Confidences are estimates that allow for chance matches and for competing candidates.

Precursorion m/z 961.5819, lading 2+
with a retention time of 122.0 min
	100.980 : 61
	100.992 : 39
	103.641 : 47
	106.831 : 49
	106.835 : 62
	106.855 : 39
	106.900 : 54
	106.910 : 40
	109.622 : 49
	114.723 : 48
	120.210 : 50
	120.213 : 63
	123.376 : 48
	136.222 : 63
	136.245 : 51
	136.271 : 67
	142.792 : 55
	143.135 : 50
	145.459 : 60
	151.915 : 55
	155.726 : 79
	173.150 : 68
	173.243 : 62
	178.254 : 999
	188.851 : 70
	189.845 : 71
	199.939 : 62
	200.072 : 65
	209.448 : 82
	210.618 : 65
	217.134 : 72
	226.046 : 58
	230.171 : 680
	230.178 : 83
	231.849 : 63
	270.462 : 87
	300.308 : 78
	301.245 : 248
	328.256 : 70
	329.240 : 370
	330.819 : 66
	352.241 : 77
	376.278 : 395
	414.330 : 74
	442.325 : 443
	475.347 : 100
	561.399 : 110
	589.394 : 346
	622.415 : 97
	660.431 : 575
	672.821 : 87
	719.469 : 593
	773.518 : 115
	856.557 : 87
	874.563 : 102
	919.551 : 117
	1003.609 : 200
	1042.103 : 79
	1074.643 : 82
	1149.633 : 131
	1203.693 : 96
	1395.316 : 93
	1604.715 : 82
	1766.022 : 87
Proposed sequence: [TMT6plex]-VLFAITEAEPFVK[TMT6plex]
Estimated probability: 99%
Formula: C87[13C]8H150N16[15N]2O23 | Mass error: +8.4 ppm | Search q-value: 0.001 | Species: Desulfitobacterium hafniense | Measured neutral mass: 1921.149 Da | Order taken from the database: none
Peaks accounted for: intact tag = 230.171, a1 = 301.245, b1 = 329.240, y1 = 376.278, a2 = 414.330, b2 = 442.325, y2 = 475.347, a3 = 561.399, b3 = 589.394, y3 = 622.415, b4 = 660.431, y4 = 719.469, b5 = 773.518, b6-18 = 856.557, b6 = 874.563, y6 = 919.551, b7 = 1003.609, b8 = 1074.643, y8 = 1149.633, b9 = 1203.693

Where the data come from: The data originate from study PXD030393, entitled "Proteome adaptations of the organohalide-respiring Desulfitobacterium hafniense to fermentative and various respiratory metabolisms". Derived from Desulfitobacterium hafniense DCB-2. Conditions of this sample: strain: DCB-2; material: cells; extract: OFF-Gel peptide fraction; fraction: 03. The protein sample was treated with trypsin for digestion. Mass spectrometer Orbitrap Fusion Lumos, fragmentation HCD.